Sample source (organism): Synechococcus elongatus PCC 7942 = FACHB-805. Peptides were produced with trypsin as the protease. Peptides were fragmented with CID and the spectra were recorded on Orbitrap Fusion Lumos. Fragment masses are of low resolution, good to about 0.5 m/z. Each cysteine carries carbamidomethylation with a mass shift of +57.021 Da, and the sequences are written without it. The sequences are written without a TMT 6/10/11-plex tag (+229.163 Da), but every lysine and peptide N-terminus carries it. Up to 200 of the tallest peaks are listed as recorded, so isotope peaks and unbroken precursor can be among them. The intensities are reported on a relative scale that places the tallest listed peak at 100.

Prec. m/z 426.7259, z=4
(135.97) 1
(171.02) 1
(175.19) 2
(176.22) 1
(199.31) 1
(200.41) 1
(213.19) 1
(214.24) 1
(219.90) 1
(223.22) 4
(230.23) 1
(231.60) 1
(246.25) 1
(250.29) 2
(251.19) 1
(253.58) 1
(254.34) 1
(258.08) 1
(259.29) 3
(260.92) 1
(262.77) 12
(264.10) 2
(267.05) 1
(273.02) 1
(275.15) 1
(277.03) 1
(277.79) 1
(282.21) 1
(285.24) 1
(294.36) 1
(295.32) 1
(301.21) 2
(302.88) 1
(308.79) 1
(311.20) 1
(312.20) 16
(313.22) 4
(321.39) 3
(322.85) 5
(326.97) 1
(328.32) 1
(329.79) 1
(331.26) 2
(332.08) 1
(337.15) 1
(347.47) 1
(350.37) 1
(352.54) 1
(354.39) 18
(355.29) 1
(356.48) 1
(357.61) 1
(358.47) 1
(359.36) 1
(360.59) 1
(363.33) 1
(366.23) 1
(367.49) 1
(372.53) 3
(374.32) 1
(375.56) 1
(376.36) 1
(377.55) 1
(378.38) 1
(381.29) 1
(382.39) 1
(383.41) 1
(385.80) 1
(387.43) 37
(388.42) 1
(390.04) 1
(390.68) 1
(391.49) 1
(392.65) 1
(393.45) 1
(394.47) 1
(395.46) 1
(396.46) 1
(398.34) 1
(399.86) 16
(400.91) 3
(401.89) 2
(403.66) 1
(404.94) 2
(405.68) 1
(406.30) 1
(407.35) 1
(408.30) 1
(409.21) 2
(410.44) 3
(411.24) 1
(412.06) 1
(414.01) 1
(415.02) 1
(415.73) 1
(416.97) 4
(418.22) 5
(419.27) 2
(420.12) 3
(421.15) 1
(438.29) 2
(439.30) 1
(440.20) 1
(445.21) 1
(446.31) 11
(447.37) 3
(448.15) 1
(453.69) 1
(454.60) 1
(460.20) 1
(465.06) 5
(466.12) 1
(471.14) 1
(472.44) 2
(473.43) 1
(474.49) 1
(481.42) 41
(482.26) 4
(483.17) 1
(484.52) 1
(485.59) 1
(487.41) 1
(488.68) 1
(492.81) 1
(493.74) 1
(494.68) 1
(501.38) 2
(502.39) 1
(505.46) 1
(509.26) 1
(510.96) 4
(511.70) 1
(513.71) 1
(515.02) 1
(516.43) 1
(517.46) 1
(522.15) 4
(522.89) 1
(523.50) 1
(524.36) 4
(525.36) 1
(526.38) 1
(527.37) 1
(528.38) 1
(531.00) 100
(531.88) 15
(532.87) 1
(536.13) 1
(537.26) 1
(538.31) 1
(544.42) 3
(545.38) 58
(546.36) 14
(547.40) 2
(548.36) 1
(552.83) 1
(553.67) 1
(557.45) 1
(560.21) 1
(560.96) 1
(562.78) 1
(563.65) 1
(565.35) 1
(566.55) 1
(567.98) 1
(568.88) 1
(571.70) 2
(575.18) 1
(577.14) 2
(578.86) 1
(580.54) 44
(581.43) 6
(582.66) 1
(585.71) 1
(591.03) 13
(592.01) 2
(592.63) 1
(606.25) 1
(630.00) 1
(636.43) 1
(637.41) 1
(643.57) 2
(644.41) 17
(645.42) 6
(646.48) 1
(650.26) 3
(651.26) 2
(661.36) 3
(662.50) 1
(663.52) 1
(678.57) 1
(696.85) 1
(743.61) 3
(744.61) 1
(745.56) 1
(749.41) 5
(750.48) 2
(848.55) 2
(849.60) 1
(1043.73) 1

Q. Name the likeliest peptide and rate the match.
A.
- ESVVVYHHPDHR: secure, 99%

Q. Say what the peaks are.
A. y4++ = 262.77; y2 = 312.20; y7+++ = 321.39; y8+++ = 354.39; y9+++ = 387.43; y6++ = 399.86; a2 = 418.22; b2 = 446.31; b2 isotope = 447.37; y7++ = 481.42; y4 = 524.36; y4 isotope = 525.36; y8++ = 531.00; b3 = 545.38; b3 isotope = 546.36; y9++ = 580.54; b8++ = 591.03; b4 = 644.41; b4 isotope = 645.42; y5 = 661.36; y5 isotope = 662.50; b5 = 743.61; b5 isotope = 744.61

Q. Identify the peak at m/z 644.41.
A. Peak at m/z 644.41, assigned b4: the first 4 residues (ESVV), charge 1+.

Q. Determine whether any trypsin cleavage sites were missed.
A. Zero missed sites.

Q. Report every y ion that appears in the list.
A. y2, y4, y5, y6, y7, y8 and y9.

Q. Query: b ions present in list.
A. b2, b3, b4, b5 and b8.